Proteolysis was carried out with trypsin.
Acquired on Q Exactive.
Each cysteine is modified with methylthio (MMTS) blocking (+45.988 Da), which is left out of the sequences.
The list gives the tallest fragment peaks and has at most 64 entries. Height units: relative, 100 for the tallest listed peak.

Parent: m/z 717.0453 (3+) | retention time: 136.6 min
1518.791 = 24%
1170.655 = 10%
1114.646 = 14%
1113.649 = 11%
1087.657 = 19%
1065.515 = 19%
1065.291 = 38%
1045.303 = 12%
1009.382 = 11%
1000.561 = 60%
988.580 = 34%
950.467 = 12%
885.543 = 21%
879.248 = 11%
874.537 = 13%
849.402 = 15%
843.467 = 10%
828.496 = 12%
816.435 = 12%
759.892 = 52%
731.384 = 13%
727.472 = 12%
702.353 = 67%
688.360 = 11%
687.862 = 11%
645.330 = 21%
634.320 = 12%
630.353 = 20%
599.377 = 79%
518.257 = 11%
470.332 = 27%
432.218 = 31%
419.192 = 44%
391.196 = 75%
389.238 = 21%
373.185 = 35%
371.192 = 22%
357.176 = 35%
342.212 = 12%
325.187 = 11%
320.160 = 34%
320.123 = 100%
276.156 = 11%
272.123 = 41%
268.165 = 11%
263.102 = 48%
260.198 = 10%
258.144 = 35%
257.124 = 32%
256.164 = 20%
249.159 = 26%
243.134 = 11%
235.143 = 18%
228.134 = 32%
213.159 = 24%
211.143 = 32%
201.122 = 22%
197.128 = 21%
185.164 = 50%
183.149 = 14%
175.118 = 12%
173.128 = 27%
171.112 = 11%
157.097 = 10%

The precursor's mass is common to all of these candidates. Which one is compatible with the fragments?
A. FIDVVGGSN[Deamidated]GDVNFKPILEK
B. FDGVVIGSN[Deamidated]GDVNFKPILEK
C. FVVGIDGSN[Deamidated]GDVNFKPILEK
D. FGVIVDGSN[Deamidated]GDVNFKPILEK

Option B, FDGVVIGSN[Deamidated]GDVNFKPILEK. How many b and y ions does each candidate match? 13 for A, 18 for B, 13 for C and 13 for D.

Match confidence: secure, 98%
Identified fragments:
- 320.123: b3+
- 599.377: y5+
- 391.196: a4+
- 759.892: y14++
- 263.102: b2+
- 419.192: b4+
- 272.123: int. DGV
- 258.144: y2-H2O+
- 988.580: y8+
- 1518.791: y14+
- 371.192: int. DGVV
- 389.238: y3+
- 256.164: int. GVV
- 630.353: y11++
- 1087.657: y9+
- 874.537: y7+
- 731.384: y13++
- 727.472: y6+
- 816.435: y15++
- 276.156: y2+
- 518.257: b5+
- 688.360: b7+
- 687.862: y12++